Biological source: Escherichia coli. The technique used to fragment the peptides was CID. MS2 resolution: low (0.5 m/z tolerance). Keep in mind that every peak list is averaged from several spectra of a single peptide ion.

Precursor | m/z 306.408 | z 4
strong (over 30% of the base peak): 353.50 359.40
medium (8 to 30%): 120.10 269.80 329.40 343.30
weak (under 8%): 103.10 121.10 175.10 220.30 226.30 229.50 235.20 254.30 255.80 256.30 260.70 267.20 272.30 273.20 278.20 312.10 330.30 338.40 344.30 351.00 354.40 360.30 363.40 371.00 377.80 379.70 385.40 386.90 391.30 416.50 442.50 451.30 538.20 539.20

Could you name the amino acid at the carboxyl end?
Residue: arginine (R).

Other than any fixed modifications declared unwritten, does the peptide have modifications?
No reportable modification.

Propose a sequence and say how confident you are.
FFRPHFTDR - 99%

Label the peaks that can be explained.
[(175.10, "y1"), (391.30, "y3"), (269.80, "y4++"), (386.90, "y6++"), (359.40, "y8+++"), (343.30, "b5++"), (260.70, "y4-H2O++"), (329.40, "y5-H2O++"), (377.80, "y6-H2O++"), (267.20, "a2"), (120.10, "Imm-F")]

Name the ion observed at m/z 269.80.
Ion y4++ is the peak at m/z 269.80: the last 4 residues (FTDR), charge 2+.

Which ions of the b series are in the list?
b5.

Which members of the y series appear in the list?
y1, y3, y4, y6 and y8.